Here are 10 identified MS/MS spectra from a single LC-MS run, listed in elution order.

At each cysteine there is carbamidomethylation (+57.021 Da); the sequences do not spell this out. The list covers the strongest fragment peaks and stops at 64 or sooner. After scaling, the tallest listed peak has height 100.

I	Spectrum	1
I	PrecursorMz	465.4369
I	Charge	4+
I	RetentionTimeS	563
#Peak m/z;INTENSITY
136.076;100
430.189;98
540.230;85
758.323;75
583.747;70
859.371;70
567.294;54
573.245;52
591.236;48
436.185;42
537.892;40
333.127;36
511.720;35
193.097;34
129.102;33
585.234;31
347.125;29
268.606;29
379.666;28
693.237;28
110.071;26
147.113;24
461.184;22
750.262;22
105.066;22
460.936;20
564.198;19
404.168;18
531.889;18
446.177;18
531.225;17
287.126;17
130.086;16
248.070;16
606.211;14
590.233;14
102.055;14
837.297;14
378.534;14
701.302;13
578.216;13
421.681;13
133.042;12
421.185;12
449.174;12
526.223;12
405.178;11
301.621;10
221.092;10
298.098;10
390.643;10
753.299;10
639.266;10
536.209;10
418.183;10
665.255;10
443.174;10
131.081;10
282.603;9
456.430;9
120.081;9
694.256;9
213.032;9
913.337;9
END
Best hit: SCRCESGYTGQHCEK
ID confidence: 99%
Modified residues: only the fixed ones; Calculated mass: 1857.7193 Da; Share of listed intensity explained: 76%; Precursor neutral mass: 1857.718 Da
Fragment matches: {"immonium E": 102.055, "immonium H": 110.071, "y1-H2O": 129.102, "y1-NH3": 130.086, "immonium C(cam)": 133.042, "immonium Y": 136.076, "y1": 147.113, "internal GY-CO": 193.097, "internal GY": 221.092, "b2": 248.070, "b4 2+": 282.603, "y4 2+": 287.126, "internal HC": 298.098, "b5 2+": 347.125, "y6 2+": 379.666, "b6 2+": 390.643, "b3": 404.168, "y7-H2O 2+": 421.185, "y7-H2O 2+ M+1": 421.681, "y7 2+": 430.189, "y3": 436.185, "internal RCE": 446.177, "precursor-H2O 4+": 460.936, "precursor-NH3 4+": 461.184, "y8 2+": 511.720, "y9-H2O 2+": 531.225, "a4": 536.209, "y13 3+": 537.892, "y9 2+": 540.230, "b4": 564.198, "y4": 573.245, "y10 2+": 583.747, "y14 3+": 591.236, "internal CRCE": 606.211, "y11-H2O 2+": 639.266, "a5": 665.255, "b5": 693.237, "y5": 701.302, "y6": 758.323, "b7": 837.297, "y7": 859.371}

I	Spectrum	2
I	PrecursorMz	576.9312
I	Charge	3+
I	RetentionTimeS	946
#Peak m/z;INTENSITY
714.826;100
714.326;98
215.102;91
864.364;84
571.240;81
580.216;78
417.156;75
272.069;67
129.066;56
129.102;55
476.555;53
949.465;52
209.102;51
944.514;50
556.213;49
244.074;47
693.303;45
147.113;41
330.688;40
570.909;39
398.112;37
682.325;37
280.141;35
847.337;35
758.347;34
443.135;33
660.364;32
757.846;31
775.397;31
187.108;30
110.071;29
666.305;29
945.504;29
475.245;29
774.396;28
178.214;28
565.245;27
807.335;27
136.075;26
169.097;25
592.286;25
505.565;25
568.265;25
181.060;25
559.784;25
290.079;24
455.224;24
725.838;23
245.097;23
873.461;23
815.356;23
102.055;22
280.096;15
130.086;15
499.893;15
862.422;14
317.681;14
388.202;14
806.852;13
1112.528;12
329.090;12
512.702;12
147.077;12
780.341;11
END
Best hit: VDSPM(ox)AYSSN(deam)GKVNDK
ID confidence: 98%
Modified residues: oxidation on M5 and deamidation on N10; Calculated mass: 1727.7672 Da; Share of listed intensity explained: 41%; Precursor neutral mass: 1727.772 Da
Fragment matches: {"y1-H2O": 129.102, "y1-NH3": 130.086, "immonium Y": 136.075, "y1": 147.113, "a2": 187.108, "b2": 215.102, "y6 2+": 330.688, "y7 2+": 388.202, "y4": 475.245, "y13 3+": 476.555, "y14 3+": 505.565, "y11 2+": 592.286, "y6": 660.364, "y13-CH4SO 2+": 682.325, "y13 2+": 714.326, "y13 2+ M+1": 714.826, "y14-CH4SO 2+": 725.838, "y14 2+": 757.846, "y14 2+ M+1": 758.347, "y7": 775.397, "y15-NH3 2+": 806.852, "y15 2+": 815.356, "y8": 862.422, "y9": 949.465, "y10": 1112.528}

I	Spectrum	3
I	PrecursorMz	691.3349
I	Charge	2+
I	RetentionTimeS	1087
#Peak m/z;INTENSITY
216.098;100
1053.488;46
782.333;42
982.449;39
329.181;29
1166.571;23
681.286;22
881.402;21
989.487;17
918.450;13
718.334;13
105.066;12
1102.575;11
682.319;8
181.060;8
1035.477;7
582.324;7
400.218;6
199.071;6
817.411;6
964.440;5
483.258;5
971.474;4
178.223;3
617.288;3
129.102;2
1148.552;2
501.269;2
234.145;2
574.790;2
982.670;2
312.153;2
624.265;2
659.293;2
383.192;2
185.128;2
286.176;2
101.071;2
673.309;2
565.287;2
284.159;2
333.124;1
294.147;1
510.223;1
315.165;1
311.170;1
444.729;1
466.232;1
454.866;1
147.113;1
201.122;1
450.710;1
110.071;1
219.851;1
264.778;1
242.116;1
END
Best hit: SQIATVTGNM(ox)ESK
ID confidence: 99%
Modified residues: oxidation on M10; Calculated mass: 1380.6555 Da; Share of listed intensity explained: 88%; Precursor neutral mass: 1380.655 Da
Fragment matches: {"immonium Q": 101.071, "y1-H2O": 129.102, "y1": 147.113, "internal IA": 185.128, "b2-NH3": 199.071, "internal TV": 201.122, "b2": 216.098, "y2": 234.145, "internal IAT": 286.176, "b3-H2O": 311.170, "b3-NH3": 312.153, "b3": 329.181, "b4-NH3": 383.192, "b4": 400.218, "b5-H2O": 483.258, "b5": 501.269, "y4": 510.223, "b6-H2O": 582.324, "y6-CH4SO": 617.288, "y5": 624.265, "y6": 681.286, "y7-CH4SO": 718.334, "y7": 782.333, "y8-CH4SO": 817.411, "y8": 881.402, "y9-CH4SO": 918.450, "y9-H2O": 964.440, "y9": 982.449, "y10-CH4SO": 989.487, "y10-H2O": 1035.477, "y10": 1053.488, "y11-CH4SO": 1102.575, "y11": 1166.571}

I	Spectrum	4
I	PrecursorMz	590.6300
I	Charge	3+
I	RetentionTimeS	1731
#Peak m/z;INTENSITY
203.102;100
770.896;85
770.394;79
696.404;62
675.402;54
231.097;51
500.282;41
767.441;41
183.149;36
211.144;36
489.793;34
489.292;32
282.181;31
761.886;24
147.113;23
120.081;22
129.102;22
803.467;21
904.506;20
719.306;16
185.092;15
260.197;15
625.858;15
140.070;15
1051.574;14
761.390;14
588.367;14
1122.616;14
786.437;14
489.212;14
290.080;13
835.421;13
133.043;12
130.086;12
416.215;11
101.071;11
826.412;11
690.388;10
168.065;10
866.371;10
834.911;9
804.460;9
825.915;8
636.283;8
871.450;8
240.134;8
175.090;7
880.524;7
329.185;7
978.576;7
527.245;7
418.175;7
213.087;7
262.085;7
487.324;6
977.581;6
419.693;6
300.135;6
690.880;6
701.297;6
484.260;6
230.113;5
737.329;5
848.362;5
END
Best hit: TECEKAFTQSTNLIK
ID confidence: 99%
Modified residues: only the fixed ones; Calculated mass: 1768.8666 Da; Share of listed intensity explained: 65%; Precursor neutral mass: 1768.868 Da
Fragment matches: {"immonium Q": 101.071, "immonium F": 120.081, "y1-H2O": 129.102, "y1-NH3": 130.086, "immonium C(cam)": 133.043, "y1": 147.113, "a2": 203.102, "b2-H2O": 213.087, "internal TQ": 230.113, "b2": 231.097, "y2": 260.197, "internal EC-CO": 262.085, "internal EC": 290.080, "internal EKA": 329.185, "internal STNL": 416.215, "internal CEK": 418.175, "y4": 487.324, "internal CEKA": 489.212, "y5": 588.367, "y11 2+": 625.858, "y6": 675.402, "y12 2+": 690.388, "y12 2+ M+1": 690.880, "b6-H2O": 701.297, "b6": 719.306, "y13-H2O 2+": 761.390, "y13-NH3 2+": 761.886, "y13 2+": 770.394, "y13 2+ M+1": 770.896, "y7-NH3": 786.437, "y7": 803.467, "y7 M+1": 804.460, "y14-H2O 2+": 825.915, "y14-NH3 2+": 826.412, "y14 2+": 834.911, "y14 2+ M+1": 835.421, "b7-H2O": 848.362, "b7": 866.371, "y8": 904.506, "y9": 1051.574, "y10": 1122.616}

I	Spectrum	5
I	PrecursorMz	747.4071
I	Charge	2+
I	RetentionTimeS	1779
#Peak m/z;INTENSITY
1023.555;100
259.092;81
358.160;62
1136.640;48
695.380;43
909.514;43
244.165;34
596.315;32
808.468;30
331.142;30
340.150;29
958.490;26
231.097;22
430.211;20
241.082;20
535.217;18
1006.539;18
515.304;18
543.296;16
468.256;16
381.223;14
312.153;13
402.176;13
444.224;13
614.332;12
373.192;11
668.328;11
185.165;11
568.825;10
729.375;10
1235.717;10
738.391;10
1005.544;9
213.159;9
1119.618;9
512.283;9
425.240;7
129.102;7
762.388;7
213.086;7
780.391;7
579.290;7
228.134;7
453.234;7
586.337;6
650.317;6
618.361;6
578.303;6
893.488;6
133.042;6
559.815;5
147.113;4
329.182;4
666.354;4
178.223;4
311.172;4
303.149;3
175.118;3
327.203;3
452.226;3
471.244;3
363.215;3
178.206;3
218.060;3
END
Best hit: EEVINTLVQSHPK
ID confidence: 90%
Modified residues: none; Calculated mass: 1492.7886 Da; Share of listed intensity explained: 73%; Precursor neutral mass: 1492.800 Da
Fragment matches: {"y1-H2O": 129.102, "y1": 147.113, "internal VI-CO": 185.165, "internal VI": 213.159, "internal IN": 228.134, "a2": 231.097, "b2-H2O": 241.082, "y2": 244.165, "b2": 259.092, "internal INT-H2O": 311.172, "internal VIN": 327.203, "internal INT": 329.182, "b3-H2O": 340.150, "b3": 358.160, "y3-H2O": 363.215, "y3": 381.223, "internal VQSH": 452.226, "b4-H2O": 453.234, "y4": 468.256, "b4": 471.244, "y9 2+": 512.283, "y10-H2O 2+": 559.815, "y10 2+": 568.825, "y5-H2O": 578.303, "y5-NH3": 579.290, "y5": 596.315, "y11 2+": 618.361, "b6-H2O": 668.328, "y6": 695.380, "precursor-H2O 2+": 738.391, "y7": 808.468, "y8": 909.514, "y9-H2O": 1005.544, "y9-NH3": 1006.539, "y9": 1023.555, "y10-NH3": 1119.618, "y10": 1136.640, "y11": 1235.717}

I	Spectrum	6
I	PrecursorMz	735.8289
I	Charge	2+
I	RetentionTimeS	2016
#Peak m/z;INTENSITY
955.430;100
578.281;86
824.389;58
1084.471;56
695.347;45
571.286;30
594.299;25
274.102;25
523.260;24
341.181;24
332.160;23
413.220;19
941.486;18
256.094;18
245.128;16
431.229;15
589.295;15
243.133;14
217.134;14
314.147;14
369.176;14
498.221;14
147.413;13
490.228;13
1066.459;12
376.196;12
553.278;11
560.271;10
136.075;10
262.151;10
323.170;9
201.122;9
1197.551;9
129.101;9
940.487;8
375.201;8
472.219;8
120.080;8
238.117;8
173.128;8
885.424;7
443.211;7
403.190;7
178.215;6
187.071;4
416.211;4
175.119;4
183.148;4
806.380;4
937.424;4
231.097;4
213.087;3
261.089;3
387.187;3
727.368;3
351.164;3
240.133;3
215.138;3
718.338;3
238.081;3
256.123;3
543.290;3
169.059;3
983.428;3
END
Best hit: EGSLEMETAFNSR
ID confidence: 99%
Modified residues: none; Calculated mass: 1469.6457 Da; Share of listed intensity explained: 53%; Precursor neutral mass: 1469.643 Da
Fragment matches: {"immonium F": 120.080, "b2-H2O": 169.059, "internal SL-CO": 173.128, "y1": 175.119, "b2": 187.071, "internal SL": 201.122, "internal ET-H2O": 213.087, "internal LE-CO": 215.138, "internal ET": 231.097, "internal LE": 243.133, "b3-H2O": 256.094, "internal EM": 261.089, "y2": 262.151, "b3": 274.102, "b4-H2O": 369.176, "y3": 376.196, "b4": 387.187, "b5-H2O": 498.221, "y4": 523.260, "y5": 594.299, "y6": 695.347, "y7-H2O": 806.380, "y7": 824.389, "y8-H2O": 937.424, "y8": 955.430, "y9-H2O": 1066.459, "y9": 1084.471, "y10": 1197.551}

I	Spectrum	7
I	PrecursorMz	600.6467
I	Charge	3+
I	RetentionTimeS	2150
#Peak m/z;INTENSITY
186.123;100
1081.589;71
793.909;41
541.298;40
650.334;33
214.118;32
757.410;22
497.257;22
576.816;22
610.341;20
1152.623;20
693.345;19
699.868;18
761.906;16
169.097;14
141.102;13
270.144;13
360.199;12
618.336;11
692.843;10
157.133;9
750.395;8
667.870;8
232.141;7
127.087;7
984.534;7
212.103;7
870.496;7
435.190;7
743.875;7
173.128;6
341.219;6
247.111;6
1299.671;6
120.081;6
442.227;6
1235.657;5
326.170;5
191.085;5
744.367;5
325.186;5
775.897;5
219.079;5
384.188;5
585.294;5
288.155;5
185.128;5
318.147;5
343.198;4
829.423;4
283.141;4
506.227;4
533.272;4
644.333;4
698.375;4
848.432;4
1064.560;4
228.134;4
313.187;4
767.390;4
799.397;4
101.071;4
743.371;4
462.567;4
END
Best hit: NVSTVM(ox)APNLFLHQGR
ID confidence: 99%
Modified residues: oxidation on M6; Calculated mass: 1798.9148 Da; Share of listed intensity explained: 82%; Precursor neutral mass: 1798.918 Da
Fragment matches: {"immonium Q": 101.071, "immonium F": 120.081, "internal AP-CO": 141.102, "internal AP": 169.097, "a2": 186.123, "internal M(ox)A-CO": 191.085, "internal PN": 212.103, "b2": 214.118, "internal M(ox)A": 219.079, "internal NL": 228.134, "y2": 232.141, "internal VM(ox)": 247.111, "internal VST-H2O": 270.144, "b3-H2O": 283.141, "internal VST": 288.155, "internal VM(ox)A": 318.147, "internal PNL": 325.186, "y3": 360.199, "b4-H2O": 384.188, "internal STVM(ox)": 435.190, "y4": 497.257, "y9 2+": 541.298, "y10 2+": 576.816, "y5": 610.341, "y11-CH4SO 2+": 618.336, "y11 2+": 650.334, "y12-CH4SO 2+": 667.870, "y12 2+": 699.868, "y13 2+": 750.395, "y6": 757.410, "y14-CH4SO 2+": 761.906, "b14-H2O 2+": 775.897, "y14 2+": 793.909, "y7": 870.496, "y8": 984.534, "y9-NH3": 1064.560, "y9": 1081.589, "y10": 1152.623, "y11-CH4SO": 1235.657, "y11": 1299.671}

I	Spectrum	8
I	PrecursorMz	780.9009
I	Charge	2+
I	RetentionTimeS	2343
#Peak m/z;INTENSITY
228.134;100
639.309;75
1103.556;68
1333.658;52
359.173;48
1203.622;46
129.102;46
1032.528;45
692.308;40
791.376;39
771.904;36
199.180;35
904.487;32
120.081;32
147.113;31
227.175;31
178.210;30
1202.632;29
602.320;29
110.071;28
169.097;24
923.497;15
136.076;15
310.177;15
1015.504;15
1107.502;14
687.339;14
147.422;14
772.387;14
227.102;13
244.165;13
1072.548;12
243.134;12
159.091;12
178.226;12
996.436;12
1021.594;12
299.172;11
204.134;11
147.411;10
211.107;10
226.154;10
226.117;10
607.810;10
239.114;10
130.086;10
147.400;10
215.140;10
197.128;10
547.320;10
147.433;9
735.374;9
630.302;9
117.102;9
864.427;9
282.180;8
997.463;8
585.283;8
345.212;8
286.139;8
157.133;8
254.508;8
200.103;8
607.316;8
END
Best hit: VQMVAQLVSEDVDK
ID confidence: 99%
Modified residues: none; Calculated mass: 1559.7865 Da; Share of listed intensity explained: 44%; Precursor neutral mass: 1559.787 Da
Fragment matches: {"y1-H2O": 129.102, "y1-NH3": 130.086, "y1": 147.113, "internal AQ": 200.103, "b2-NH3": 211.107, "b2": 228.134, "internal VAQ": 299.172, "b3": 359.173, "y6": 692.308, "precursor-H2O 2+": 771.904, "precursor-NH3 2+": 772.387, "y7": 791.376, "y9-NH3": 1015.504, "y9": 1032.528, "y10": 1103.556, "y11": 1202.632, "y12": 1333.658}

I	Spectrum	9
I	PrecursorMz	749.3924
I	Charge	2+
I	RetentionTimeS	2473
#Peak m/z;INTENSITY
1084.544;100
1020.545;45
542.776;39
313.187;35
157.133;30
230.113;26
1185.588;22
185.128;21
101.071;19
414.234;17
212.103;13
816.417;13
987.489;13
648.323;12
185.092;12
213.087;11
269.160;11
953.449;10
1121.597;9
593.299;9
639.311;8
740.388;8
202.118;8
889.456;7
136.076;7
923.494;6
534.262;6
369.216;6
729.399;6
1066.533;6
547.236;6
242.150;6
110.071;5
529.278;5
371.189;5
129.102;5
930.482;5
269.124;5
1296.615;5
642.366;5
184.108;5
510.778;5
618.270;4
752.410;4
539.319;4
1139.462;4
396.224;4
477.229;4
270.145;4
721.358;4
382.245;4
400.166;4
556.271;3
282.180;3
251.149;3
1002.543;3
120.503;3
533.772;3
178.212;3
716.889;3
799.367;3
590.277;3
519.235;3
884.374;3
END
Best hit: AIQTPGNSSLM(ox)LHL
ID confidence: 99%
Modified residues: oxidation on M11; Calculated mass: 1496.7657 Da; Share of listed intensity explained: 76%; Precursor neutral mass: 1496.770 Da
Fragment matches: {"immonium Q": 101.071, "immonium H": 110.071, "a2": 157.133, "b2": 185.128, "internal QT-CO": 202.118, "internal QT-H2O": 212.103, "internal QT": 230.113, "internal IQ": 242.150, "y2-H2O": 251.149, "internal PGN": 269.124, "y2": 269.160, "b3": 313.187, "y3": 382.245, "b4-H2O": 396.224, "b4": 414.234, "y10-CH4SO 2+": 510.778, "y4": 529.278, "y10-H2O 2+": 533.772, "y10-NH3 2+": 534.262, "y10 2+": 542.776, "internal PGNSSL": 556.271, "y11 2+": 593.299, "y5": 642.366, "y12-H2O 2+": 648.323, "y6": 729.399, "precursor-H2O 2+": 740.388, "y9-CH4SO": 923.494, "y9": 987.489, "y10-CH4SO": 1020.545, "y10-H2O": 1066.533, "y10": 1084.544, "y11-CH4SO": 1121.597, "y11": 1185.588, "y12-NH3": 1296.615}

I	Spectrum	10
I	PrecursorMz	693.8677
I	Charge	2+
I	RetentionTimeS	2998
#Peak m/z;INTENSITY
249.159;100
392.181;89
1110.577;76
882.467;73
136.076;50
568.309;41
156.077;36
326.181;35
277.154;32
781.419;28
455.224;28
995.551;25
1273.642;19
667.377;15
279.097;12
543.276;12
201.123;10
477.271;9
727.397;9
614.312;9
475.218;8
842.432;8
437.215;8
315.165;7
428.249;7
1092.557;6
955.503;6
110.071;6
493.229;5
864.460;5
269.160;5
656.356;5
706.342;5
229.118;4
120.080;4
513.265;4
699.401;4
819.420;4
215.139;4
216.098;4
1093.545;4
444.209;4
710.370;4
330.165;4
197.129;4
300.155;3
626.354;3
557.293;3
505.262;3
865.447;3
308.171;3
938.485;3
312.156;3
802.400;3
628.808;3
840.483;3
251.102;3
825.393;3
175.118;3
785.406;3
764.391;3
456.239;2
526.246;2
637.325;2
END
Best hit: IYDITNVLEGIH
ID confidence: 99%
Modified residues: none; Calculated mass: 1385.7191 Da; Share of listed intensity explained: 89%; Precursor neutral mass: 1385.721 Da
Fragment matches: {"immonium H": 110.071, "immonium Y": 136.076, "y1": 156.077, "internal IT-H2O": 197.129, "internal DI-CO": 201.123, "internal IT": 215.139, "internal TN": 216.098, "internal DI": 229.118, "a2": 249.159, "internal YD-CO": 251.102, "y2": 269.160, "b2": 277.154, "internal YD": 279.097, "internal LEG": 300.155, "y3-H2O": 308.171, "internal DIT-H2O": 312.156, "internal TNV": 315.165, "y3": 326.181, "internal DIT": 330.165, "b3": 392.181, "internal ITNV": 428.249, "y4-H2O": 437.215, "internal DITN": 444.209, "y4": 455.224, "internal NVLE": 456.239, "a4": 477.271, "internal YDIT": 493.229, "b4": 505.262, "y5": 568.309, "y11-NH3 2+": 628.808, "y11 2+": 637.325, "y6": 667.377, "y7-NH3": 764.391, "y7": 781.419, "b7-NH3": 802.400, "b7": 819.420, "y8-H2O": 864.460, "y8-NH3": 865.447, "y8": 882.467, "y9": 995.551, "y10-H2O": 1092.557, "y10-NH3": 1093.545, "y10": 1110.577, "y11": 1273.642}

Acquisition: Recorded for this sample: run type: standard; material: synthetic tryptic peptide pool. The instrument in this experiment was Orbitrap Fusion ETD; ions were fragmented by HCD. Source: synthetic peptides.